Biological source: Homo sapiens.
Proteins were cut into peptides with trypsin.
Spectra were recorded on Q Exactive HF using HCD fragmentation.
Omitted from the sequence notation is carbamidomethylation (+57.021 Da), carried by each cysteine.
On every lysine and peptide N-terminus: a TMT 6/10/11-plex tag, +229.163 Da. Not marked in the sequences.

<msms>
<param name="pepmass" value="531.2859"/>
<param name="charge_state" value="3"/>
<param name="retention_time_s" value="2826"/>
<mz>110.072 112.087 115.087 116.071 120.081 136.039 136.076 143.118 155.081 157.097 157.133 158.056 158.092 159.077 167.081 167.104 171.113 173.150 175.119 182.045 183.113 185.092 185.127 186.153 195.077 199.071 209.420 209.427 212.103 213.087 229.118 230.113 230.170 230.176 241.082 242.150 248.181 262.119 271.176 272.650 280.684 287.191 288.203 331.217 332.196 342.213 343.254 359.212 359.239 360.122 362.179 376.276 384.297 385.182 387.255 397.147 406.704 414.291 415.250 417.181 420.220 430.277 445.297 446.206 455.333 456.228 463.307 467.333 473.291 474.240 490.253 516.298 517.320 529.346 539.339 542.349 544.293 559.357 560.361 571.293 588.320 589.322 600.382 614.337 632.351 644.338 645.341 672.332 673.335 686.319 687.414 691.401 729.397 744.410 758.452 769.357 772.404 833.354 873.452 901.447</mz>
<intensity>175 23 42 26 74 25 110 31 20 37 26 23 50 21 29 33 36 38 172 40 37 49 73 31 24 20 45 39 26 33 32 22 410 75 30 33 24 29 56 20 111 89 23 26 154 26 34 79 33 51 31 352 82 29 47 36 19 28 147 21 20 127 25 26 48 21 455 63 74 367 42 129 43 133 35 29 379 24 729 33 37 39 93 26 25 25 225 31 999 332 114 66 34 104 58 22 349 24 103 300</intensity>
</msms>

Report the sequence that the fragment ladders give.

Neutral precursor mass: 1590.836 Da, from m/z 531.2859 at charge 3+.

y ions: C-terminus first, starting mass water plus a proton (19.018):
y1 376.276: +357.258 = K(+229.16)
y2 463.307: +87.031 = S
y3 560.361: +97.054 = P
y4 691.401: +131.040 = M
Mass difference, last y ion to MH+: 900.44 = a gap that this step does not resolve

Beginning at a proton (1.007), read the b ions from the N-terminus:
b1 287.191: +286.184 = G with the terminal +229.16
b2 415.250: +128.059 = Q
b3 544.293: +129.043 = E
b4 673.335: +129.042 = E
b5 772.404: +99.069 = V
b6 901.447: +129.043 = E

GQEEVEMPSK, calculated mass 1590.833 Da, is the peptide that was matched.

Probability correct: 0.99
Assigned peaks:
internal PS-CO 157.097
internal PS-H2O 167.081
internal PS 185.092
internal EV 229.118
cleaved tag 230.170
y3++ 280.684
b1 287.191
y1 376.276
a2 387.255
b2 415.250
y2-H2O 445.297
y2 463.307
a3 516.298
y3-H2O 542.349
b3 544.293
y3 560.361
a4 645.341
b4 673.335
y4 691.401
a5 744.410
b5 772.404
a6 873.452
b6 901.447